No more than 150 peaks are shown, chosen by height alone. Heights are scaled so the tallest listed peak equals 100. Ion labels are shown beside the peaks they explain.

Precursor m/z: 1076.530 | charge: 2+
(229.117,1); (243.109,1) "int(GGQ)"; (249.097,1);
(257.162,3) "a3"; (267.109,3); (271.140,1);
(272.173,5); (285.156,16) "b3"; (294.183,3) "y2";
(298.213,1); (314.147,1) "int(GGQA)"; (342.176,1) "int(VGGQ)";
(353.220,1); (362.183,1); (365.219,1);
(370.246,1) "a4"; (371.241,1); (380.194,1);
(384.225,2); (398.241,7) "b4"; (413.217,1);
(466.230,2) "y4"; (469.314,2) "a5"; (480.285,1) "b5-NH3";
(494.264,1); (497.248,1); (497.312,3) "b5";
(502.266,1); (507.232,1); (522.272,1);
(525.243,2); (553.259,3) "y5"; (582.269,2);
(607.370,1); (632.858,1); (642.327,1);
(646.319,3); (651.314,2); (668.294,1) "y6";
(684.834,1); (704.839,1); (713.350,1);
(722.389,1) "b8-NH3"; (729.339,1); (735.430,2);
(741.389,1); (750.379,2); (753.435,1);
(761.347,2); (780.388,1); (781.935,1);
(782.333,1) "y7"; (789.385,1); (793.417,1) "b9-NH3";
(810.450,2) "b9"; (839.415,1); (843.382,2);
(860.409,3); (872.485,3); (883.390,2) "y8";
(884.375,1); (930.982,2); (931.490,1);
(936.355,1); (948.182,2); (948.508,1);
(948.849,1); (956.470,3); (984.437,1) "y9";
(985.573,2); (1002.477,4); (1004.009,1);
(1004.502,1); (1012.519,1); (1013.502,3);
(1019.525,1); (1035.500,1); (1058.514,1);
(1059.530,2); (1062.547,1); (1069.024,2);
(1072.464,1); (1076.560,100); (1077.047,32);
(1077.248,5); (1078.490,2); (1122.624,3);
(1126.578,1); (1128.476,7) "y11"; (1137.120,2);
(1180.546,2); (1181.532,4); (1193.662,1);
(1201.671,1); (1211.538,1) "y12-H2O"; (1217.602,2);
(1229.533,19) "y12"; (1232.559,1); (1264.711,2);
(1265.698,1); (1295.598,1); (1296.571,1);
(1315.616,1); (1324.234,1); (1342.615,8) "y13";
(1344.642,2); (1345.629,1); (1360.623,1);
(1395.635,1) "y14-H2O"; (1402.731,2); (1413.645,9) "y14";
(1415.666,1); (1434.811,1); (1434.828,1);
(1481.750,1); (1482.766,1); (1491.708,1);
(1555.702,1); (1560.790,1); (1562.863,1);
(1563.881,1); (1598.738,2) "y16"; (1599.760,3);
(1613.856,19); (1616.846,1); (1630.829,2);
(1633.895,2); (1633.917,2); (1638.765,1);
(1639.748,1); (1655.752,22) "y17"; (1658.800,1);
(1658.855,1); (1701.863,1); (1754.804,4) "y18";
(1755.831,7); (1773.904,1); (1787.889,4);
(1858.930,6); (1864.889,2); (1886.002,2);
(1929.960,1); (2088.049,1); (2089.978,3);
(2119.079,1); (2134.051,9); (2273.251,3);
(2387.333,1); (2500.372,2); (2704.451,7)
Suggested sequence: GNIIVGGQAITGSTTNDSGDFK, near certain, 99%
Monoisotopic mass: 2151.0444 Da | Precursor neutral mass: 2151.045 Da

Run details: The sample was obtained from Streptomyces rimosus subsp. rimosus. Sample details: material: cells. For digestion, trypsin was used. Acquisition instrument: Q Exactive HF. The peak lists were processed by MaxQuant, which moves fragments of known charge to their 1+ m/z.